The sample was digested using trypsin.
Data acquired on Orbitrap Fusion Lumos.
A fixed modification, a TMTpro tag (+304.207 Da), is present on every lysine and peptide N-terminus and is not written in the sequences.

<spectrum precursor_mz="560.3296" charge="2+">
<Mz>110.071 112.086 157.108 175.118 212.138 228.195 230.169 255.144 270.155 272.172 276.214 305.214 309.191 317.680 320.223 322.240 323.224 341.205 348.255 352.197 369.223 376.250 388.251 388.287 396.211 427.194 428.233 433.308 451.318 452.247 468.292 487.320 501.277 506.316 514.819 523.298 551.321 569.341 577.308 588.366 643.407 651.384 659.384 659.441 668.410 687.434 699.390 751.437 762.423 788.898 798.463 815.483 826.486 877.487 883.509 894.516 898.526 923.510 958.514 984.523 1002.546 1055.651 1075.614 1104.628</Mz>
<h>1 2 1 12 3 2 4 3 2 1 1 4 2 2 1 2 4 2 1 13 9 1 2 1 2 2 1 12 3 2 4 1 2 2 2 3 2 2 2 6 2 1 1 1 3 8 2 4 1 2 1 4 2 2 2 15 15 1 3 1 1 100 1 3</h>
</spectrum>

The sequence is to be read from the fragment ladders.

The precursor's neutral mass is 1118.645 Da, given m/z 560.3296 and charge 2+.

Series: y; read from: C-terminus; start: water plus a proton (19.018):
y1 175.118: +156.100 = R
y2 272.172: +97.054 = P
y3 369.223: +97.051 = P
y4 468.292: +99.069 = V
y5 569.341: +101.049 = T
y6 668.410: +99.069 = V
Last y ion to whole peptide (MH+): 451.24 = M(+15.99) with the terminal +304.21

Starting from a proton (1.007), the b series reads from the N-terminus:
b1 452.247: +451.240 = M(+15.99) with the terminal +304.21
b2 551.321: +99.074 = V
b4 751.437: +200.116 = possibly L/I + S, or T + V (order not shown)
Beyond the last b ion, up to the whole peptide (MH+, less water): 350.20 = a gap, not read here

Peptide matched to the spectrum: M[Oxidation]VTVPPR, computed mass 1118.644 Da.

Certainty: 99%
Assigned peaks: [(175.12, "y1"), (272.17, "y2"), (369.22, "y3"), (468.29, "y4"), (569.34, "y5"), (668.41, "y6"), (452.25, "b1"), (551.32, "b2"), (751.44, "b4"), (157.11, "y1-H2O"), (255.14, "y2-NH3"), (352.20, "y3-NH3"), (651.38, "y6-NH3"), (487.32, "b2-CH4SO"), (588.37, "b3-CH4SO"), (687.43, "b4-CH4SO"), (112.09, "imm. R-NH3"), (305.21, "intact tag")]